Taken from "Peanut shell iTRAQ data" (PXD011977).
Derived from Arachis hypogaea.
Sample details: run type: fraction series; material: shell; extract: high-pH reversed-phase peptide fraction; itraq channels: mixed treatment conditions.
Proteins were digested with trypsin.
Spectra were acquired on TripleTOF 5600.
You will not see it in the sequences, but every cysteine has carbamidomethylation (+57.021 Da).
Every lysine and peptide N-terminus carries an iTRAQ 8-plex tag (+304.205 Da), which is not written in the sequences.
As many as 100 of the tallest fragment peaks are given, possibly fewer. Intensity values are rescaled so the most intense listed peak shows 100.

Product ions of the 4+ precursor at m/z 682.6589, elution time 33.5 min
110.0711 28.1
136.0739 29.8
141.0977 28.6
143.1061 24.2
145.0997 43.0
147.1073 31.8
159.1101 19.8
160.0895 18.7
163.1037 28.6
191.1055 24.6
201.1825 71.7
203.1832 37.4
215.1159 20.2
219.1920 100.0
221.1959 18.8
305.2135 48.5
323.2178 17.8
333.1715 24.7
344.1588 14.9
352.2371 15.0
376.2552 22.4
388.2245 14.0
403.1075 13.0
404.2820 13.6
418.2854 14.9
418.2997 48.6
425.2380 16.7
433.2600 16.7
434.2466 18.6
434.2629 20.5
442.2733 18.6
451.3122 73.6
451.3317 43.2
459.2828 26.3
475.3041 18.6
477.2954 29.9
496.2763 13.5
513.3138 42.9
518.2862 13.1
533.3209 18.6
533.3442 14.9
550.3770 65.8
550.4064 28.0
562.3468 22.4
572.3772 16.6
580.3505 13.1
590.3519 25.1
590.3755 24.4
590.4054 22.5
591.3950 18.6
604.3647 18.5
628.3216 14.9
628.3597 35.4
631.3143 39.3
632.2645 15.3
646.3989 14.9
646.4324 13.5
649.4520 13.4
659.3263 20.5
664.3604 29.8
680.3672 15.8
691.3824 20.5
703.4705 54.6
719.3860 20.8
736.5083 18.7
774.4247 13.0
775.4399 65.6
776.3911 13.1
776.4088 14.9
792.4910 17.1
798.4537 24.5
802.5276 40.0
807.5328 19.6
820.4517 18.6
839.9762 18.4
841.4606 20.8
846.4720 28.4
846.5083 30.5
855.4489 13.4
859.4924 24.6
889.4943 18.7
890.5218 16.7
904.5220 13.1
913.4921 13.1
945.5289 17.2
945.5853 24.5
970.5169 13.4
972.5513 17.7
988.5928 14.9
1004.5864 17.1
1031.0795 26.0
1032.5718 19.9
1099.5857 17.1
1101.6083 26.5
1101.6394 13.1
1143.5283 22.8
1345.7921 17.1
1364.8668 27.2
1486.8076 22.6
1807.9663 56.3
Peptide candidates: {"IGEN[+0.9840]GLVEKEEIASVVK": "99%"}
Backbone bonds with an ion: 11 of 16
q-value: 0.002
Stretches of unproven order: G2-E3, V7-E10, A13-S14
Matched peaks: tag ion 305.2135, b1 418.2997, y1 451.3122, y2 550.3770, b3 604.3647, y3 649.4520, b4 719.3860, b5 776.4088, y5 807.5328, b10 2+ 839.9762, b6 889.4943, b14-H2O 2+ 1031.0795, b8-H2O 1099.5857, b11 1807.9663